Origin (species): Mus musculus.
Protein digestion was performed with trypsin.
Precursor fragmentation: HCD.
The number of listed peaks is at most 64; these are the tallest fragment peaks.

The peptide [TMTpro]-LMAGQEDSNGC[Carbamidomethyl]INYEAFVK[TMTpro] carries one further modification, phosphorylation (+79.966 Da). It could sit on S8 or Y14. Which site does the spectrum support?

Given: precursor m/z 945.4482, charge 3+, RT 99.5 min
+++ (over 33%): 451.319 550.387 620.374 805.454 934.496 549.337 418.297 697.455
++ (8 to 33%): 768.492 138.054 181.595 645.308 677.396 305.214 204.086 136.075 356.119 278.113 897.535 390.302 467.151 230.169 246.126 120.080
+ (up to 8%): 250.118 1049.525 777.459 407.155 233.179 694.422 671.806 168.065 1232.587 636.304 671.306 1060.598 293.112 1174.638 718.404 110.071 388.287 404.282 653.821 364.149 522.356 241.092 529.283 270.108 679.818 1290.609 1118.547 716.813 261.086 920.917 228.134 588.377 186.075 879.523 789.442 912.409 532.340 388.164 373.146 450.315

Judged by y(6) at 1060.598 and y(7) at 1174.638, the fit is to S8 and not to Y14. site: S8 | peptide: [TMTpro]-LMAGQEDS[Phospho]NGC[Carbamidomethyl]INYEAFVK[TMTpro].

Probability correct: 0.99
Peaks accounted for: 120.080 imm. F, 136.075 imm. Y, 228.134 IN internal, 250.118 NY-CO internal, 278.113 NY internal, 293.112 YE internal, 305.214 cleaved tag, 364.149 YEA internal, 388.164 C[Carbamidomethyl]IN internal, 390.302 a(1), 407.155 NYE internal, 418.297 b(1), 451.319 y(1), 549.337 b(2), 550.387 y(2), 620.374 b(3), 677.396 b(4), 697.455 y(3), 768.492 y(4), 777.459 a(5), 805.454 b(5), 879.523 y(5)-H2O, 897.535 y(5), 934.496 b(6), 1049.525 b(7), 1060.598 y(6), 1118.547 b(8)-H3PO4, 1174.638 y(7), 1232.587 b(9)-H3PO4